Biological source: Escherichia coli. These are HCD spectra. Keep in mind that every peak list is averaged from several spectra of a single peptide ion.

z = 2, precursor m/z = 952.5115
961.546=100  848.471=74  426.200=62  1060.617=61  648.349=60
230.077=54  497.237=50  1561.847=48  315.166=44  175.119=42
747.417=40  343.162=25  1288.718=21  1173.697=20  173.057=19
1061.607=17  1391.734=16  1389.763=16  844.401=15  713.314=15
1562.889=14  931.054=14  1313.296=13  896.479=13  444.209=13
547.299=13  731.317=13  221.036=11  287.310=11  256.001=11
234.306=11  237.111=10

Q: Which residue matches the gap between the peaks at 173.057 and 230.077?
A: Observed 57.020, residue mass 57.021, matched to glycine (G).

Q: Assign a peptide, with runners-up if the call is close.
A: [+43.0058]-EGITATDLVLTVTQMLR
Confidence in the match: 0.99

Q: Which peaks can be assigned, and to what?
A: 961.546 = y8, 848.471 = y7, 426.200 = b4-H2O, 1060.617 = y9, 648.349 = y5, 230.077 = b2, 497.237 = b5-H2O, 1561.847 = y14, 315.166 = a3, 175.119 = y1, 747.417 = y6, 343.162 = b3, 1288.718 = y11, 1173.697 = y10, 173.057 = b1, 1061.607 = y9 isotope, 1389.763 = y12, 844.401 = b8, 713.314 = b7-H2O, 444.209 = b4, 547.299 = y4, 731.317 = b7

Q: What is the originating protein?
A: Aconitate hydratase A (acnA, P25516), residues 260 to 276.